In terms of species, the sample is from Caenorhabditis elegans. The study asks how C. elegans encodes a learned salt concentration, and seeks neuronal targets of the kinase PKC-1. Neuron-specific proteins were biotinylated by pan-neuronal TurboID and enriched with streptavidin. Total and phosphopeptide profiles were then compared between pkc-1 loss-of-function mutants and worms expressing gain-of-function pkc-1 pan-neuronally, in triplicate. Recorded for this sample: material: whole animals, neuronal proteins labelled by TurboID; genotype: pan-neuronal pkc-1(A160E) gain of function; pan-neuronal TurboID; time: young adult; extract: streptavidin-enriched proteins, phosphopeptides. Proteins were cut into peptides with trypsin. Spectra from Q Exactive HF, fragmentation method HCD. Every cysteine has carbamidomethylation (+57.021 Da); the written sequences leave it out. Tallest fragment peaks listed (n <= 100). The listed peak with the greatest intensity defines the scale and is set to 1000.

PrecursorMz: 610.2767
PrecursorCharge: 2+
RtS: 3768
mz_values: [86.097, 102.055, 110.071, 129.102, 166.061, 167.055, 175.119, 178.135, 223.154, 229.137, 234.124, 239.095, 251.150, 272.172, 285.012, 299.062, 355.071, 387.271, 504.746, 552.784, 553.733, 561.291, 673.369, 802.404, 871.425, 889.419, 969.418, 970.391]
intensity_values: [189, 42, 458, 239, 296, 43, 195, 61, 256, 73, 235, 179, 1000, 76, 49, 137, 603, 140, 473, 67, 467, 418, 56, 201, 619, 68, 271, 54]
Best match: LHS[+79.9663]ENGDLVR (near certain)
Modified residues: phosphorylation on S3
Monoisotopic mass: 1218.5394 Da
Precursor error: -0.5 ppm
Intensity explained: 64%
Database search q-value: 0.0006
Protein match: Myosin-4 (unc-54, P02566)
Location: 1289-1298
Protein's organism: Caenorhabditis elegans
Measured neutral mass: 1218.539 Da
Order not shown by the fragments: E4-D7, L8-V9
Interpreted peaks:
ion	m/z
immonium L/I	86.097
immonium E	102.055
immonium H	110.071
y1	175.119
a2	223.154
b2	251.150
y3	387.271
y9-98(2+)	504.746
y9(2+)	553.733
precursor-98(2+)	561.291
y7	802.404
y8-98	871.425